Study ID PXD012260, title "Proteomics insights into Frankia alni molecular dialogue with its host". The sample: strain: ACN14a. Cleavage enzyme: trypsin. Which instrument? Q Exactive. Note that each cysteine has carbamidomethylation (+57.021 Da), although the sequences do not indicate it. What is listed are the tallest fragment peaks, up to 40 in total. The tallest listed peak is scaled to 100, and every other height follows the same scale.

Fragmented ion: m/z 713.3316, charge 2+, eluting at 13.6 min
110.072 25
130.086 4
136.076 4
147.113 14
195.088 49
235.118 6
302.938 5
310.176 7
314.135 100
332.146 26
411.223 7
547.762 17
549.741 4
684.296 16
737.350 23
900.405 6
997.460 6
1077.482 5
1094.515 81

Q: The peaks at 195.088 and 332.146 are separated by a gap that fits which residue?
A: The peaks are 137.058 apart, matching histidine (H) with residue mass 137.059.

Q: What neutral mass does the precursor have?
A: 1424.649 Da. Working: subtract the proton mass 1.00728 from the m/z, then multiply by 2.

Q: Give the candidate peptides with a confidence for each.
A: HGHPPYPNDTYK [secure]

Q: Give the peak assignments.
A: 147.113 (y1); 310.176 (y2); 411.223 (y3); 737.350 (y6); 997.460 (y8); 1094.515 (y9); 547.762 (y9^2+); 195.088 (b2); 332.146 (b3); 900.405 (b8); 130.086 (y1-NH3); 1077.482 (y9-NH3); 314.135 (b3-H2O); 549.741 (b10-H2O^2+); 235.118 (internal HP); 684.296 (internal PPYPND); 110.072 (immonium H); 136.076 (immonium Y)

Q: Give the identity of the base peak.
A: That peak, m/z 314.135, is b3-H2O: the first 3 residues (HGH), charge 1+ after loss of water.